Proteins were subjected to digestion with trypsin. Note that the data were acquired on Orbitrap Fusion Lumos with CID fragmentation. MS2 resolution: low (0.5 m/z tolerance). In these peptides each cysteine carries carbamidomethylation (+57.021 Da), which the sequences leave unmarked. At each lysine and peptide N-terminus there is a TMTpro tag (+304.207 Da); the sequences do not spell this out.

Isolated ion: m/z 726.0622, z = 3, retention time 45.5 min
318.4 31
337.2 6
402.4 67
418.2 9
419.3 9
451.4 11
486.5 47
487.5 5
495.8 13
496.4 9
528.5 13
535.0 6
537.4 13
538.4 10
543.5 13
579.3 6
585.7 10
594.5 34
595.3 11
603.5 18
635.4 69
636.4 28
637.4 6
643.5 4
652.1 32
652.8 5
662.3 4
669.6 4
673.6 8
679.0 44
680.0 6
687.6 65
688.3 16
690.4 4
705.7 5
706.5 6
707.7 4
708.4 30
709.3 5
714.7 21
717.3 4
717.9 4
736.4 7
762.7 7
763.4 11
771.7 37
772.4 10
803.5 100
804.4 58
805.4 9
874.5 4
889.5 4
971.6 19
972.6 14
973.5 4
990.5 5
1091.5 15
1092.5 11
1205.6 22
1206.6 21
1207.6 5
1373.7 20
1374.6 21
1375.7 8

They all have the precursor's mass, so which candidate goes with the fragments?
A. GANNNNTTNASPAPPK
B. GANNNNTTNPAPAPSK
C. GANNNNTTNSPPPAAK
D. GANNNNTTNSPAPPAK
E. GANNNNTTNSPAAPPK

B, which is GANNNNTTNPAPAPSK.

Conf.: 99%
Explained peaks:
y1	451.4
y2	538.4
y3	635.4
y3++	318.4
y4	706.5
y5	803.5
y5++	402.4
y6	874.5
y7	971.6
y7++	486.5
y8++	543.5
b6	889.5
b7	990.5
b7++	495.8
b8	1091.5
b9	1205.6
b9++	603.5
b10++	652.1
b11	1373.7
b11++	687.6
b13++	771.7
b8-H2O++	537.4
y3 isotope	636.4
y5 isotope	804.4
y7 isotope	972.6
b8 isotope	1092.5
b9 isotope	1206.6
b11 isotope	1374.6